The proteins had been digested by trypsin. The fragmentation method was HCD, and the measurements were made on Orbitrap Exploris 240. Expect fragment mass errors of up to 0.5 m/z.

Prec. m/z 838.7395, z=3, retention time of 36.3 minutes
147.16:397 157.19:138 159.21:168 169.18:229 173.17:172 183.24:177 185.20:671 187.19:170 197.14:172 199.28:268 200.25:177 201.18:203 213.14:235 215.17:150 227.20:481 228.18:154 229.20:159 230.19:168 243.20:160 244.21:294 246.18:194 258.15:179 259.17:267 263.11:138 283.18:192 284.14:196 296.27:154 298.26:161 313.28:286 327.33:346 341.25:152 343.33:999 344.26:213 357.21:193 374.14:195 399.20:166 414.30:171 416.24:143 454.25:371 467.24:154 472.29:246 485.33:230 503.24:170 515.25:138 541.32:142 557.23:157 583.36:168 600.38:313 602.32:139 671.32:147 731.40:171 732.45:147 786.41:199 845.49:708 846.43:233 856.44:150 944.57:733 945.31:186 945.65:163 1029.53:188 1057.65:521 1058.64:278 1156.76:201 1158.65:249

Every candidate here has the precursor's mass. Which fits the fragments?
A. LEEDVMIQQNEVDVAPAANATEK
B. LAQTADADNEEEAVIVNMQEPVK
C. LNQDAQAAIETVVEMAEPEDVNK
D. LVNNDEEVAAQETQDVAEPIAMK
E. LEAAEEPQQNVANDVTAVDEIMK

LAQTADADNEEEAVIVNMQEPVK, listed as B. Matched ions (b and y): 2 for A, 18 for B, 2 for C, 4 for D and 3 for E.

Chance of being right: 0.99
Annotation: y1 = 147.16; a2 = 157.19; b2 = 185.20; y2-NH3 = 229.20; y2 = 246.18; b3-NH3 = 296.27; b3 = 313.28; y3 = 343.33; b4 = 414.30; y4 = 472.29; b5 = 485.33; b6-NH3 or y5-NH3 = 583.36; y5 or b6 = 600.38; y6 = 731.40; b8 = 786.41; y7 = 845.49; y7 M+1 = 846.43; y8 = 944.57; b10 = 1029.53; y9 = 1057.65; y9 M+1 = 1058.64; y10 = 1156.76; b11 = 1158.65